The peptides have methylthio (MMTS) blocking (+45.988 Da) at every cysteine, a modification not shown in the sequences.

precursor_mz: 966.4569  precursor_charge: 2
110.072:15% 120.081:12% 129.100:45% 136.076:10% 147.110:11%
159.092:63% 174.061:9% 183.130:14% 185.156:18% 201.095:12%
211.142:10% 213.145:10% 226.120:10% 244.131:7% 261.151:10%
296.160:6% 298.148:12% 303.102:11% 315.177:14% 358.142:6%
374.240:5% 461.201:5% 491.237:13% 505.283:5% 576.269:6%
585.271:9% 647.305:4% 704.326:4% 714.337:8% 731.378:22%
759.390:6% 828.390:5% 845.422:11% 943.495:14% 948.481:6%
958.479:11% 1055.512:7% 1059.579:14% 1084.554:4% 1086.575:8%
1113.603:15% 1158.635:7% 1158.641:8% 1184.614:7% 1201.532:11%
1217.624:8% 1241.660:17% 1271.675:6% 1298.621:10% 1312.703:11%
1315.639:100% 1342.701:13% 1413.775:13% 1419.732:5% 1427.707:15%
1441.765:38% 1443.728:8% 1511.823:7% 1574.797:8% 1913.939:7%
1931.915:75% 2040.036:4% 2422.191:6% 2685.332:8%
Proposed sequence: [Acetyl]-MEWKPMEINPEMLNK (near certain, 99%)
Molecular formula: C85H134N20O25S3 | Monoisotopic mass: 1930.8991 Da | Cleavages seen: 11 of 14 | Protein: Ubiquitin carboxyl-terminal hydrolase (Uchl1, A0AAD8LV68) | Residues: 1-15 | Order taken from the database: M6-I8, P10-E11
Peak annotations: 147.110 y1 | 159.092 immonium W | 174.061 b1 | 244.131 y2-NH3 | 261.151 y2 | 303.102 b2 | 358.142 internal PME | 374.240 y3 | 505.283 y4 | 585.271 internal PMEIN | 714.337 b5 | 731.378 y6 | 828.390 y7-NH3 | 845.422 y7 | 1201.532 b9 | 1298.621 y11-NH3 | 1315.639 y11 | 1443.728 y12 | 1931.915 parent

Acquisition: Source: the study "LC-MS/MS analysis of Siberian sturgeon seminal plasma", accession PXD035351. Biological source: Acipenser baerii. Conditions of this sample: material: seminal plasma; treatment: LH-RH injection. enzyme=trypsin. MS used: Orbitrap Exploris 480.